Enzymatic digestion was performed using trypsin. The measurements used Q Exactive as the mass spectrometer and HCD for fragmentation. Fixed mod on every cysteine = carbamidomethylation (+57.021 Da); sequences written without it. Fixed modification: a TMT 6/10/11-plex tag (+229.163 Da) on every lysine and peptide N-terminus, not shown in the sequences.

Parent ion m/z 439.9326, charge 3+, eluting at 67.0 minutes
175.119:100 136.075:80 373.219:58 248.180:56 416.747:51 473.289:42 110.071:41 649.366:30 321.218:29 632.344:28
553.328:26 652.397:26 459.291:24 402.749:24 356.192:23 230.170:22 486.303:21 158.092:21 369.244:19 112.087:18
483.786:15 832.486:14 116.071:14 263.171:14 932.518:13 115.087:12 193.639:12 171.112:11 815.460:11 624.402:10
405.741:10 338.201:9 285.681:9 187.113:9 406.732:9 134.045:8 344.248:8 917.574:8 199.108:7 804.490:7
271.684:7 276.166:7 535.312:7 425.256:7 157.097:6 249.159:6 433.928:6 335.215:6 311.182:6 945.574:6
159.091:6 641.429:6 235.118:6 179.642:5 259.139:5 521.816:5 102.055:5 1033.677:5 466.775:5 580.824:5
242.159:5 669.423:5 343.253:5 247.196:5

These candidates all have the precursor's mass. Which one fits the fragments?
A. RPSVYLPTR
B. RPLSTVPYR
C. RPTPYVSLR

RPSVYLPTR, listed as A.

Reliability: 0.99
Labelled peaks: 112.09 is imm. R-NH3, 136.08 is imm. Y, 158.09 is y1-NH3, 171.11 is int(PT-CO), 175.12 is y1, 187.11 is y3^2+, 193.64 is b1^2+, 199.11 is int(PT), 230.17 is cleaved tag, 259.14 is y2-NH3, 276.17 is y2, 285.68 is b3^2+, 335.22 is b4^2+, 356.19 is y3-NH3, 373.22 is y3, 416.75 is b5^2+, 433.93 is parent-H2O^3+, 473.29 is b6^2+, 486.30 is y4, 521.82 is b7^2+, 553.33 is b3-NH3, 632.34 is y5-NH3, 641.43 is a4, 649.37 is y5, 652.40 is b4-NH3, 669.42 is b4, 804.49 is a5, 815.46 is b5-NH3, 832.49 is b5, 917.57 is a6, 932.52 is y8, 945.57 is b6